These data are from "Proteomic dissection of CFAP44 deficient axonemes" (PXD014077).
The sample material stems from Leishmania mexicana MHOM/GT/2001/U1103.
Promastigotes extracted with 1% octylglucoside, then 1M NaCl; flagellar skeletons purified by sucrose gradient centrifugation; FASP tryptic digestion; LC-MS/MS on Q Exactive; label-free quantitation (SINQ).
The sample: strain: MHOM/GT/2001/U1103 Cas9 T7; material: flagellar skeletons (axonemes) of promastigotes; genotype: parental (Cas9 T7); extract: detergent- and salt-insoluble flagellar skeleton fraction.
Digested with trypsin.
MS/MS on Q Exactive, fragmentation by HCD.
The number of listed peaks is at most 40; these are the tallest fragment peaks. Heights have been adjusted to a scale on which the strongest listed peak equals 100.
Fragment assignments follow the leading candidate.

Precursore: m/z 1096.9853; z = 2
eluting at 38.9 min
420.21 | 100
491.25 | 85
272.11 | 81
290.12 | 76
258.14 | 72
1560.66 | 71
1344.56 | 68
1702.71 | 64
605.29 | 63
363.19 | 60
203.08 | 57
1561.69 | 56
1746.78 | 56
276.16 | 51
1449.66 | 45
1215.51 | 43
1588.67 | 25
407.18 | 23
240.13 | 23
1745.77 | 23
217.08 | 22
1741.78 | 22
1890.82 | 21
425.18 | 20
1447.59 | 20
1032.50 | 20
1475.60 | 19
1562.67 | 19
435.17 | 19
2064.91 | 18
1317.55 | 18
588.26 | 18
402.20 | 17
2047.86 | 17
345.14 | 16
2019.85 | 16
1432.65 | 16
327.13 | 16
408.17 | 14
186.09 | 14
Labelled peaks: 186.09 -> int(NA); 203.08 -> b2+; 217.08 -> int(SE); 258.14 -> y2-H2O+; 272.11 -> b3-H2O+; 276.16 -> y2+; 290.12 -> b3+; 345.14 -> int(AGSE); 363.19 -> y3+; 402.20 -> y4-H2O+; 420.21 -> y4+; 435.17 -> b4-H2O+; 491.25 -> y5+; 588.26 -> y6-NH3+; 605.29 -> y6+; 1215.51 -> b10+; 1344.56 -> b11+; 1432.65 -> y13-NH3+; 1447.59 -> a12+; 1449.66 -> y13+; 1475.60 -> b12+; 1588.67 -> b13+; 1702.71 -> b14+
Peptide call: MASYYQAERDEMLNAGSEK
Estimated confidence: almost certain
Error: +2.1 ppm
Share of listed intensity explained: 70%
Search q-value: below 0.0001
From protein: Translation elongation factor 1-beta (LMXM_36_1430, E9ASR3)
Location: 47-65
Taxon: Leishmania mexicana